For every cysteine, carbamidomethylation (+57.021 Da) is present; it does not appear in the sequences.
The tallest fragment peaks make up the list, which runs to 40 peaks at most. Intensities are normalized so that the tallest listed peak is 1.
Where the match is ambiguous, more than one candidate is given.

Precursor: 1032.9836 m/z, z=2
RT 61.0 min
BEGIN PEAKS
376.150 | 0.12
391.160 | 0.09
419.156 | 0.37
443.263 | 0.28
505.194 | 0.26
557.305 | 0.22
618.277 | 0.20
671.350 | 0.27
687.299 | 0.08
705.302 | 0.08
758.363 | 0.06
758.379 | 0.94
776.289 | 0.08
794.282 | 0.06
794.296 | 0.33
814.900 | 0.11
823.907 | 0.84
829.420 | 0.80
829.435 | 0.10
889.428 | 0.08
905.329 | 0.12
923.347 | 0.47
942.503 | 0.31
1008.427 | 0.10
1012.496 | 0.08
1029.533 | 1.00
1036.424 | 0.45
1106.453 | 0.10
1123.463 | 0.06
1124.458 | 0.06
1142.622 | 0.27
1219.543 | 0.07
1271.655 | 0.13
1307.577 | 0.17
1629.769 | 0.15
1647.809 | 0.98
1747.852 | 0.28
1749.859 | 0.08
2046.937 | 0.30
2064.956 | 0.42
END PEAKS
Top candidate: D(-h2o)GYTPDYEISLASNNPQAK
Match confidence: 80%
Next best: DGYT(-h2o)PDYEISLASNNPQAK (10%)
Too few site-determining ions to place the modification firmly.
Neutral mass: 2063.953 Da
Peak labels, assuming the first:
- internal-PDY, 376.150
- a4, 391.160
- b4, 419.156
- y4, 443.263
- internal-PDYE, 505.194
- y5, 557.305
- internal-PDYEI, 618.277
- y6, 671.350
- y7, 758.379
- b7-18, 776.289
- b7, 794.296
- y15-18(2+), 814.900
- y15(2+), 823.907
- y8, 829.420
- b8-18, 905.329
- b8, 923.347
- y9, 942.503
- a9, 1008.427
- y10-17, 1012.496
- y10, 1029.533
- b9, 1036.424
- b10, 1123.463
- b10 iso1, 1124.458
- y11, 1142.622
- y12, 1271.655
- b12, 1307.577
- y15-17, 1629.769
- y16, 1747.852
- precursor, 2064.956

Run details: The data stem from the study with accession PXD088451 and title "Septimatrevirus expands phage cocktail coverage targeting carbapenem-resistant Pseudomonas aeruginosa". Proteolysis: trypsin. Acquisition instrument: timsTOF HT.